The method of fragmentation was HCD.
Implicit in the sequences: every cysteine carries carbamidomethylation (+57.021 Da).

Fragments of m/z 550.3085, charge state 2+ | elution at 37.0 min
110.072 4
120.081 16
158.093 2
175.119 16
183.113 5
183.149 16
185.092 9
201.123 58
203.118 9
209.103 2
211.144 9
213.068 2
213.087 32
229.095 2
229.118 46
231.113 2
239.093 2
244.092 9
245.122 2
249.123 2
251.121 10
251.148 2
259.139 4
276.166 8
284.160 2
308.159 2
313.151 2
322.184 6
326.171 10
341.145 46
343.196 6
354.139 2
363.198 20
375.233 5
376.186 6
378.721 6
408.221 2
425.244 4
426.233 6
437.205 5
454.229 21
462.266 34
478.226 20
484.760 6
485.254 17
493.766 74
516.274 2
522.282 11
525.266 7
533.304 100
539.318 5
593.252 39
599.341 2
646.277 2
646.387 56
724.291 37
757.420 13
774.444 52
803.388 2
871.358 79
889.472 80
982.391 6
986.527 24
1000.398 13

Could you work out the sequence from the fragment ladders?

The precursor has m/z 550.3085 and charge 2+, which gives a neutral mass of 1098.602 Da.

y ions, from the C-terminus, starting at water plus a proton (19.018):
y1 175.119: +156.101 = R
y2 276.166: +101.047 = T
y3 375.233: +99.067 = V
y4 462.266: +87.033 = S
y5 533.304: +71.038 = A
y6 646.387: +113.083 = L/I
y7 774.444: +128.057 = Q
y8 889.472: +115.028 = D
y9 986.527: +97.055 = P
From the last y ion up to MH+: 113.08 = L/I

The b series goes from the N-terminus, and its starting value is a proton (1.007):
b2 211.144: +210.137 = a gap that fits L/I + P (order open)
b3 326.171: +115.027 = D
b4 454.229: +128.058 = Q

Sequence matched: LPDQLASVTR (theoretical mass 1098.603 Da). These steps cannot tell L from I.

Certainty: 0.99
Fragment matches: {"y1": 175.119, "y2": 276.166, "y3": 375.233, "y4": 462.266, "y5": 533.304, "y6": 646.387, "y7": 774.444, "y8": 889.472, "y9": 986.527, "y9++": 493.766, "b2": 211.144, "b3": 326.171, "b4": 454.229, "y1-NH3": 158.093, "y2-NH3": 259.139, "y5-NH3": 516.274, "y7-NH3": 757.420, "y7-H2O++": 378.721, "y9-H2O++": 484.760, "y9-NH3++": 485.254, "b3-H2O": 308.159, "b4-NH3": 437.205, "a2": 183.149, "a4": 426.233, "int VT-H2O": 183.113, "int PD-CO": 185.092, "int VT": 201.123, "int PD": 213.087, "int DQ": 244.092, "int PDQ": 341.145, "int PDQLA": 525.266}